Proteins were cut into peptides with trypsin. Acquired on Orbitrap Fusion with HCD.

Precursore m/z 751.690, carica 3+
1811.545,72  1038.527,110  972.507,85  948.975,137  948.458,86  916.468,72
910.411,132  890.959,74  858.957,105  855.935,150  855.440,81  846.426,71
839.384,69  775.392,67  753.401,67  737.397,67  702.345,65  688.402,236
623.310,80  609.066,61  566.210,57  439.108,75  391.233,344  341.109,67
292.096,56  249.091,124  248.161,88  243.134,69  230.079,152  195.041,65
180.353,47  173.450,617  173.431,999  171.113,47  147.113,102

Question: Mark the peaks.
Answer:
- y1 +K, 147.113
- y2 +T, 248.161
- y5 +EVM[Oxidation], 623.310
- y7 +TD, 839.384
- y8 +A, 910.411
- y9 +K, 1038.527
- y15^2, 855.440
- y16^2 +A, 890.959
- y17^2 +D, 948.458
- b2 +DN, 230.079
- y15-H2O^2, 846.426
- y16-CH4SO^2, 858.957
- y17-CH4SO^2, 916.468
- b3-NH3, 341.109
- y15^2 13C, 855.935

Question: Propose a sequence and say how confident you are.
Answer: DNQDATAEELKKATDEVM[Oxidation]TK [0.99]

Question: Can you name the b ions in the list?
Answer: b2.

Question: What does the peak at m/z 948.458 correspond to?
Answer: You are looking at y17^2 at m/z 948.458, which corresponds to the last 17 residues (DATAEELKKATDEVMTK), charge 2+.